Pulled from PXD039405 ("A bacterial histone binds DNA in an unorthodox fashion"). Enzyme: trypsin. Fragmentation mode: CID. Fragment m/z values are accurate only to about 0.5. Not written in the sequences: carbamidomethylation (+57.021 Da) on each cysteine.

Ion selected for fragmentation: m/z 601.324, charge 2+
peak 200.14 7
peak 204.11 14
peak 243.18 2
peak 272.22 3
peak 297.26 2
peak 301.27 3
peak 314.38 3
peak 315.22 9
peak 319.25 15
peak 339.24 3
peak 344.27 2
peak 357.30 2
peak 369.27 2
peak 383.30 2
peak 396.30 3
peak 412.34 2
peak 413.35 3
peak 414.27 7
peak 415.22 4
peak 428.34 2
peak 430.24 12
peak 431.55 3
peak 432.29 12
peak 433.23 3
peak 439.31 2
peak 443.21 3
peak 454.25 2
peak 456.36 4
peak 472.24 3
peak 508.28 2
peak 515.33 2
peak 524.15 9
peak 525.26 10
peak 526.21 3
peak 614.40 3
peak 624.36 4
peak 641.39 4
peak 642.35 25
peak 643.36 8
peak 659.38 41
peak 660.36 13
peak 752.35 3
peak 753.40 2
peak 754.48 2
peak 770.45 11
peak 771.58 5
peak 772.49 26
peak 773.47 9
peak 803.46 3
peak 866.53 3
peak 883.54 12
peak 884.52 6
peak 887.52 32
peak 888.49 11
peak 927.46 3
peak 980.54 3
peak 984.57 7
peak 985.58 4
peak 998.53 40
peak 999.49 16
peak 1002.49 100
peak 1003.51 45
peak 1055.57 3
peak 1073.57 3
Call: AKDDLVQIDGK
P(correct): 99%
Mods: none
Monoisotopic mass: 1200.6350 Da
Intensity explained: 87%
Cleavages seen: 9 of 10
Protein match: Translation initiation factor IF-1 (infA, A0A1Z3NAV5)
Organism: Bdellovibrio bacteriovorus
Observed mass: 1200.633 Da
Residues whose order the peaks leave open: A1-K2
Peak assignments:
204.11  y(2)
319.25  y(3)
432.29  y(4)
659.38  y(6)
772.49  y(7)
887.52  y(8)
1002.49  y(9)
200.14  b(2)
315.22  b(3)
430.24  b(4)
642.35  b(6)
770.45  b(7)
883.54  b(8)
998.53  b(9)
1055.57  b(10)
301.27  y(3)-H2O
414.27  y(4)-H2O
641.39  y(6)-H2O
984.57  y(9)-H2O
297.26  b(3)-H2O
412.34  b(4)-H2O
525.26  b(5)-H2O
624.36  b(6)-H2O
752.35  b(7)-H2O
866.53  b(8)-NH3
980.54  b(9)-H2O
515.33  a(5)
614.40  a(6)
433.23  y(4) 13C
643.36  b(6) 13C
660.36  y(6) 13C
771.58  b(7) 13C
773.47  y(7) 13C
884.52  b(8) 13C
888.49  y(8) 13C
999.49  b(9) 13C
1003.51  y(9) 13C